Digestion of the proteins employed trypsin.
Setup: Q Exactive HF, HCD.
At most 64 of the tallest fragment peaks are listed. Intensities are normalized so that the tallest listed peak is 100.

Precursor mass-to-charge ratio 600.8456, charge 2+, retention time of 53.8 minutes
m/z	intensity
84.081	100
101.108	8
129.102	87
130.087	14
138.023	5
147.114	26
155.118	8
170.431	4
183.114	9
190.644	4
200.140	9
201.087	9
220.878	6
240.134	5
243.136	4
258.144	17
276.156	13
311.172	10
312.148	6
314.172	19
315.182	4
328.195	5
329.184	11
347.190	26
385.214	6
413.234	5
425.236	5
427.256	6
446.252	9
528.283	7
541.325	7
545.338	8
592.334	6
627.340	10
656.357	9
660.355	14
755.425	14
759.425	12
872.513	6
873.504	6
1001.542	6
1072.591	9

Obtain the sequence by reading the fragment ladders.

The precursor sits at m/z 600.8456 with charge 2+, so the neutral mass is 1199.677 Da.

From a start of water plus a proton (19.018), the y ions read from the C-terminal end:
y1 147.114: +128.096 = K
y2 276.156: +129.042 = E
y3 347.190: +71.034 = A
y5 545.338: +198.148 = perhaps V + V
y6 660.355: +115.017 = D
y7 759.425: +99.070 = V
y8 872.513: +113.088 = L/I
y9 1001.542: +129.029 = E
y10 1072.591: +71.049 = A
Spacing between the final y ion and MH+: 128.09 = K

b series (read from the N-terminus; start 1.007, a proton):
b2 200.140: +199.133 = tentatively A + K, order unknown
b3 329.184: +129.044 = E
b5 541.325: +212.141 = tentatively L/I + V, order unknown
b6 656.357: +115.032 = D
b7 755.425: +99.068 = V

b 755.425 plus y 347.190 differs from the neutral mass plus two protons by 99.08 = V

Match = KAELVDVVAEK, mass (calc.) = 1199.676 Da. The masses do not tell L from I, so that choice is not read from the ladders.

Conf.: firm, 99%
Assignments: y1 +K 147.114, y2 +E 276.156, y3 +A 347.190, y5 +VV 545.338, y6 +D 660.355, y7 +V 759.425, y8 +L 872.513, y9 +E 1001.542, y10 +A 1072.591, b2 +KA 200.140, b3 +E 329.184, b5 +LV 541.325, b6 +D 656.357, b7 +V 755.425, y1-H2O 129.102, y1-NH3 130.087, y2-H2O 258.144, y10-NH3²⁺ 528.283, b2-NH3 183.114, b3-H2O 311.172, b4-NH3 425.236, a1 101.108, parent-NH3²⁺ 592.334, internal AE 201.087, internal EL 243.136, internal AEL 314.172, internal LVDV 427.256, immonium K-NH3 84.081